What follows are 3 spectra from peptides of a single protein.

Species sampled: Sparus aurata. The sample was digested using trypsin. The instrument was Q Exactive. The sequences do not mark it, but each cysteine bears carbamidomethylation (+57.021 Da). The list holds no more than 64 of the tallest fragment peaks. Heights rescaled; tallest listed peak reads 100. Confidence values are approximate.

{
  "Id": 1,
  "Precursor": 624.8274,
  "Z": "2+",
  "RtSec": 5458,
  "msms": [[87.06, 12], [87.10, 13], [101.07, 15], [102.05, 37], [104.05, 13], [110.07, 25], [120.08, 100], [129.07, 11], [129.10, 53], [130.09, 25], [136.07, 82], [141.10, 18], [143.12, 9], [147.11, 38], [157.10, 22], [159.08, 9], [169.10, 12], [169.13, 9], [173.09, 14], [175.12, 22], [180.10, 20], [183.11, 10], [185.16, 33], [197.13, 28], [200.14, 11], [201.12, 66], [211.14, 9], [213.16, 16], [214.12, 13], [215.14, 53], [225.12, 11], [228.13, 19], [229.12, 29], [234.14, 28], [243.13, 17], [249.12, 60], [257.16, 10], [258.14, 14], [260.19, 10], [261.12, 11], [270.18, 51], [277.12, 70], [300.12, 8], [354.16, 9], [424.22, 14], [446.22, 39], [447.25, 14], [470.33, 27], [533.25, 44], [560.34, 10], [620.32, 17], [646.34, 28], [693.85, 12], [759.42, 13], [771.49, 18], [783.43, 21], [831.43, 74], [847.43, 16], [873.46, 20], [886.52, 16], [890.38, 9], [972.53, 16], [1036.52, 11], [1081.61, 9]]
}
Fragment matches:
- N immonium, 87.06
- E immonium, 102.05
- F immonium, 120.08
- y1-H2O, 129.10
- y1-NH3, 130.09
- y1, 147.11
- y2, 234.14
- a2, 249.12
- b2, 277.12
- internal-SPD, 300.12
- y4, 446.22
- y5, 533.25
- y6, 646.34
- y7, 759.42
- y8, 873.46
- y9, 972.53
Suggested sequence: FEVNLISPDSK - 99%

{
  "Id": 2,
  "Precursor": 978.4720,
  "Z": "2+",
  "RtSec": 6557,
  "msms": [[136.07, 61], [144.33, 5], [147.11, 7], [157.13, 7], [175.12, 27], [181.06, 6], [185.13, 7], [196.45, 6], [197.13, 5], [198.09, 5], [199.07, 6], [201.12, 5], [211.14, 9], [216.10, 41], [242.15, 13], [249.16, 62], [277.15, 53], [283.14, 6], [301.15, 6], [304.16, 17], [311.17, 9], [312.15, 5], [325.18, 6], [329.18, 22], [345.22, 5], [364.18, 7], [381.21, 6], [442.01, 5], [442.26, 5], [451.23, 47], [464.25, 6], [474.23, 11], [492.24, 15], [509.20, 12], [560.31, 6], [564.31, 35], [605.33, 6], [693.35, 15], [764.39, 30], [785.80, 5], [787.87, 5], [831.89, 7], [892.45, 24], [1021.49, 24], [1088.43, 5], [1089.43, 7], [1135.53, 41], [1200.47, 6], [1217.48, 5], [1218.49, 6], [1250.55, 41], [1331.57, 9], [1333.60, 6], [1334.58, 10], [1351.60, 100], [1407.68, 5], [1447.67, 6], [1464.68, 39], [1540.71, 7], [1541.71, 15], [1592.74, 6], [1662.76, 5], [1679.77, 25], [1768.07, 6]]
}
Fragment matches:
- Y immonium, 136.07
- y1, 175.12
- internal-SQ-H2O, 198.09
- internal-LS, 201.12
- internal-SQ, 216.10
- internal-QL, 242.15
- a2, 249.16
- b2, 277.15
- y2, 304.16
- internal-LSQ-H2O, 311.17
- internal-LSQ, 329.18
- b3, 364.18
- internal-LSQL, 442.26
- y3, 451.23
- a4, 464.25
- b4-H2O, 474.23
- b4, 492.24
- y4, 564.31
- b5, 605.33
- y5, 693.35
- y6, 764.39
- y13-H2O++, 787.87
- y7, 892.45
- y8, 1021.49
- y9, 1135.53
- y10, 1250.55
- y11-H2O, 1333.60
- y11-NH3, 1334.58
- y11, 1351.60
- y12, 1464.68
- y13, 1592.74
- y14-NH3, 1662.76
- y14, 1679.77
Suggested sequence: YLSQLTDNEQAEIFER - 99%

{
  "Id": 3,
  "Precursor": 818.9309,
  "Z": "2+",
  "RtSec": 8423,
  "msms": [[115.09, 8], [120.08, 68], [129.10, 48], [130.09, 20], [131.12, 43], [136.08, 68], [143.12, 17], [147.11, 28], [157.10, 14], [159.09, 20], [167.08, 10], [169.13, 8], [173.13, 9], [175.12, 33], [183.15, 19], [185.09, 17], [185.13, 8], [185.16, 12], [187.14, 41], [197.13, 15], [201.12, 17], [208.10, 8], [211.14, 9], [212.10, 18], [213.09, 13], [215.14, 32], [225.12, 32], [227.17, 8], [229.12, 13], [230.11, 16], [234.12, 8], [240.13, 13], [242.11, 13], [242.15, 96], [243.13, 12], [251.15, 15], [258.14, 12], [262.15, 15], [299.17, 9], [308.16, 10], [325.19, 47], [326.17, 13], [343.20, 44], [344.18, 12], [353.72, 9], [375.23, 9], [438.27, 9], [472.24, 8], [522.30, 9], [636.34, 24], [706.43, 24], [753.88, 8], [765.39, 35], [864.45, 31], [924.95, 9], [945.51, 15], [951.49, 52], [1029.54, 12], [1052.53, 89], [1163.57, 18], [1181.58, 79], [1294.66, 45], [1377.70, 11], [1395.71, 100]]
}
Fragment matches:
- F immonium, 120.08
- internal-LS-CO, 173.13
- y1, 175.12
- internal-TL-CO, 187.14
- internal-TL-H2O, 197.13
- internal-LS, 201.12
- internal-QT-H2O, 212.10
- internal-TL, 215.14
- b2-NH3, 225.12
- internal-VE, 229.12
- internal-QT, 230.11
- b2, 242.15
- internal-LE, 243.13
- y2, 262.15
- b3-H2O, 325.19
- b3-NH3, 326.17
- b3, 343.20
- internal-TLE, 344.18
- y3, 375.23
- b4-H2O, 438.27
- internal-QTLE, 472.24
- y4, 522.30
- y5, 636.34
- y6, 765.39
- y7, 864.45
- y8, 951.49
- y9, 1052.53
- y10-H2O, 1163.57
- y10, 1181.58
- y11, 1294.66
- y12-H2O, 1377.70
- y12, 1395.71
Suggested sequence: IQTLETSVENFLSR - 99%

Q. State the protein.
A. TBC1 domain family member 4 (TBC1D4, A0A671USU1).

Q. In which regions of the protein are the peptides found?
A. FEVNLISPDSK (331-341), YLSQLTDNEQAEIFER (450-465), IQTLETSVENFLSR (1123-1136).

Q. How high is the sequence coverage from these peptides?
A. Residue count: 41 covered of 1193 total (3%).